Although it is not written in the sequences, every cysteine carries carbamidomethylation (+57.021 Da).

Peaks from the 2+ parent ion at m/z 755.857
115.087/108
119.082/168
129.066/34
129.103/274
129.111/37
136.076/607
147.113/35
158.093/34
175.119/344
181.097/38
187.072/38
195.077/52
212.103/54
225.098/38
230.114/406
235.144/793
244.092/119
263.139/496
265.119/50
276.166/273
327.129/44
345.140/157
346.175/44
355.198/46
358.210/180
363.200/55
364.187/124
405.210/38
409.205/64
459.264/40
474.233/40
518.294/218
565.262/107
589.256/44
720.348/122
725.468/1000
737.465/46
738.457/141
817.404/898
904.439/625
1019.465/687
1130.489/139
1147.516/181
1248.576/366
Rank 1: VYTQDSPSDLETR
Confidence: 0.99
Also possible: none
Matched intensity: 75%
Bond coverage: 10 of 12
From protein: Acetyltransferase, GNAT family (MXAN_4417, Q1D435)
Protein positions: 83-95
Protein's organism: Myxococcus xanthus
Order not shown by the fragments: V1-Y2, S8-D9
What each peak is:
115.087/108 [none]
119.082/168 [none]
129.066/34 [none]
129.103/274 [none]
129.111/37 [none]
136.076/607 [Imm-Y]
147.113/35 [none]
158.093/34 [y1-NH3]
175.119/344 [y1]
181.097/38 [none]
187.072/38 [none]
195.077/52 [none]
212.103/54 [internal TQ-H2O]
225.098/38 [none]
230.114/406 [internal TQ]
235.144/793 [a2]
244.092/119 [internal QD]
263.139/496 [b2]
265.119/50 [internal YT]
276.166/273 [y2]
327.129/44 [internal TQD-H2O]
345.140/157 [internal TQD]
346.175/44 [b3-H2O]
355.198/46 [none]
358.210/180 [none]
363.200/55 [none]
364.187/124 [b3]
405.210/38 [y3]
409.205/64 [y7++]
459.264/40 [none]
474.233/40 [b4-H2O]
518.294/218 [y4]
565.262/107 [y10-H2O++]
589.256/44 [b5-H2O]
720.348/122 [y6]
725.468/1000 [none]
737.465/46 [none]
738.457/141 [none]
817.404/898 [y7]
904.439/625 [y8]
1019.465/687 [y9]
1130.489/139 [y10-NH3]
1147.516/181 [y10]
1248.576/366 [y11]

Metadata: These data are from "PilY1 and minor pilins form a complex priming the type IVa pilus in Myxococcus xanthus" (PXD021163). Sample: Myxococcus xanthus DK 1622. The sample: strain: DK1622 derivative. Enzyme: trypsin. Instrument of acquisition: Q Exactive.